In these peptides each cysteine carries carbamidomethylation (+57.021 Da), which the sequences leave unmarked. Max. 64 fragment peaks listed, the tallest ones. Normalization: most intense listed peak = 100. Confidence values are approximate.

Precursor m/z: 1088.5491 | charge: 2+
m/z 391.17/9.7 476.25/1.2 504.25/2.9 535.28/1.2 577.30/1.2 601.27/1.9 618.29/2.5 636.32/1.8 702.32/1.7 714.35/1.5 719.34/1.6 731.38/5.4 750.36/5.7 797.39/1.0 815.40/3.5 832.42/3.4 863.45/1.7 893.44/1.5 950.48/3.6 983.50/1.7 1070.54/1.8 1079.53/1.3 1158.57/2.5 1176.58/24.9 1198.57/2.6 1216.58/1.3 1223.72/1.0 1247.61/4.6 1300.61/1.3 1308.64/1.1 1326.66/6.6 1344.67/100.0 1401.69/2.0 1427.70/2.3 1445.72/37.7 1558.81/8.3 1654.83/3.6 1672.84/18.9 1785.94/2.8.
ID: DQFINLTPAPESINTTSAEK
Match confidence: near certain
Molecular formula: C94H150N24O35; Calculated monoisotopic mass: 2175.0695 Da; Error: +6.5 ppm; Explained intensity: 94%; Bond coverage: 13 of 19; Protein's organism: Arabidopsis thaliana
Matched peaks:
391.17 → b3
476.25 → a4
504.25 → b4
535.28 → y5
601.27 → b5-NH3
618.29 → b5
636.32 → y6
714.35 → b6-NH3
731.38 → b6
750.36 → y7
815.40 → b7-NH3
832.42 → b7
863.45 → y8
950.48 → y9
983.50 → b9-NH3
1079.53 → y10
1158.57 → y11-H2O
1176.58 → y11
1247.61 → y12
1326.66 → y13-H2O
1344.67 → y13
1427.70 → y14-H2O
1445.72 → y14
1558.81 → y15
1654.83 → y16-H2O
1672.84 → y16
1785.94 → y17

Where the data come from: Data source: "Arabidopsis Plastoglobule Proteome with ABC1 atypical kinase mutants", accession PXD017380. Sampled organism(s): Arabidopsis thaliana. The sample: strain: Col-0; time: 2.5 weeks growth; medium: soil, 16 hour photoperiod. The peptides come from proteins digested with trypsin. Measurements were performed with Q Exactive as the instrument.